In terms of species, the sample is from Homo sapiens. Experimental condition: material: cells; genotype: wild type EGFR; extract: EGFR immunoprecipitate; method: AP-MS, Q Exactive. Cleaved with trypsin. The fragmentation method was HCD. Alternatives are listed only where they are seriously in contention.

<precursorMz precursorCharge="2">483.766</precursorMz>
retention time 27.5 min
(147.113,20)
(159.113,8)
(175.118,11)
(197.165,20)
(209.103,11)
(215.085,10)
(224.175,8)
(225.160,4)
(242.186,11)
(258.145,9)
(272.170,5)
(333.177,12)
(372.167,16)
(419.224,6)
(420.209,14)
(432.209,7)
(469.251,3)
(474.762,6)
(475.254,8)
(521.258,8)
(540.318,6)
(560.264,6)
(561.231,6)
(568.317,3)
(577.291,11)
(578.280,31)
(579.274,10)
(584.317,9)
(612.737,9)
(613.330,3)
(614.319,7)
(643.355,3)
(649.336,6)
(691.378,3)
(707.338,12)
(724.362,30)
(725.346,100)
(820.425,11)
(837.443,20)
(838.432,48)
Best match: KLFGTSGQ[Deamidated]K 0.99
PTMs: deamidation on Q8 | Chemical formula: C43H71N11O14 | Share of listed intensity explained: 58% | Backbone bonds with an ion: 8 of 8 | Protein: Epidermal growth factor receptor (EGFR, P00533) | Neutral mass: 965.517 Da
Fragment assignments: 147.113 y1 | 224.175 b2-H2O | 225.160 b2-NH3 | 242.186 b2 | 258.145 y2-H2O | 333.177 y3 | 420.209 y4 | 474.762 prec-H2O²⁺ | 475.254 prec-NH3²⁺ | 521.258 y5 | 560.264 y6-H2O | 578.280 y6 | 691.378 b7 | 707.338 y7-H2O | 725.346 y7 | 820.425 b8 | 838.432 y8